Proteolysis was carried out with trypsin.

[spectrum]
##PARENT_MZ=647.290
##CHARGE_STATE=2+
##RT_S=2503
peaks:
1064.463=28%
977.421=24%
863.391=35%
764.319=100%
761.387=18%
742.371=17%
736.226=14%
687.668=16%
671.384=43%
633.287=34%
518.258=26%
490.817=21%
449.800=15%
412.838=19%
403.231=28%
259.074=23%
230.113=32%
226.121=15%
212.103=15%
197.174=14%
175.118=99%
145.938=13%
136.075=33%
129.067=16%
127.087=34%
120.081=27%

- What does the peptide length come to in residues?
  12 residues in total.

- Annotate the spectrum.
    175.118 y(1) +R
  403.231 y(3) +VE
  518.258 y(4) +D
  633.287 y(5) +D
  764.319 y(6) +M
  863.391 y(7) +V
  977.421 y(8) +N
  1064.463 y(9) +S
  129.067 b(2) +GA
  230.113 b(3) +T
  212.103 b(3)-H2O

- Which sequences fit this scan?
  GATSNVMDDVER
Reliability: almost certain

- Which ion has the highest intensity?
  m/z: 764.319 | Ion: y(6) | Description: the last 6 residues (MDDVER), charge 1+